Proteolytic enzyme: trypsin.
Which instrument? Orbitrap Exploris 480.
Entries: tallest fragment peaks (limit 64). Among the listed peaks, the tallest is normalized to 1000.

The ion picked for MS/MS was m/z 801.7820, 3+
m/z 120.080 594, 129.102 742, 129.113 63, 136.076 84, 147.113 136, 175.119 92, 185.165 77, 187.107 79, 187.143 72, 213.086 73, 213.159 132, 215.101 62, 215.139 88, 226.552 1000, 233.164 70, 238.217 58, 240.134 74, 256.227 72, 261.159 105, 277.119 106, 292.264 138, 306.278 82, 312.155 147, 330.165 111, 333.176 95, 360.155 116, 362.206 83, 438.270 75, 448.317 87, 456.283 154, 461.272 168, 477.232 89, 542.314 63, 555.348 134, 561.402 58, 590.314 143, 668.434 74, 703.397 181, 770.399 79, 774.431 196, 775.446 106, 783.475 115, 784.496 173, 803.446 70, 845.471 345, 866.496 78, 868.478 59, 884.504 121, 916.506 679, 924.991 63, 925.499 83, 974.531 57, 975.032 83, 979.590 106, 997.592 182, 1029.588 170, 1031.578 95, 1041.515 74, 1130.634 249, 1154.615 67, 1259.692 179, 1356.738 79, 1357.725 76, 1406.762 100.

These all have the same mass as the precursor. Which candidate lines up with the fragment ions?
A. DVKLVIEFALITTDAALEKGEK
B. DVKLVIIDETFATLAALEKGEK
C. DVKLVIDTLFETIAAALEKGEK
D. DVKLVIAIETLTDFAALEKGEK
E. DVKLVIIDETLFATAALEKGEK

Answer: C (DVKLVIDTLFETIAAALEKGEK).

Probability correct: 99%
Marked peaks:
  120.080 immonium F
  129.102 y1-H2O+
  147.113 y1+
  185.165 int. LV-CO
  187.107 a2+
  187.143 int. TL-CO
  213.159 int. LV
  215.101 b2+
  215.139 int. TL
  233.164 int. LF-CO
  261.159 int. LF
  277.119 int. FE
  312.155 int. IDT-H2O
  330.165 int. IDT
  333.176 y3+
  362.206 int. TLF
  438.270 b4-H2O+
  456.283 b4+
  461.272 y4+
  477.232 int. DTLF
  555.348 b5+
  590.314 y5+
  668.434 b6+
  703.397 y6+
  774.431 y7+
  845.471 y8+
  866.496 b8-H2O+
  884.504 b8+
  916.506 y9+
  924.991 y17++
  925.499 y17++ isotope
  974.531 y18++
  975.032 y18++ isotope
  979.590 b9-H2O+
  997.592 b9+
  1029.588 y10+
  1130.634 y11+
  1259.692 y12+
  1356.738 b12-H2O+
  1357.725 b12-NH3+
  1406.762 y13+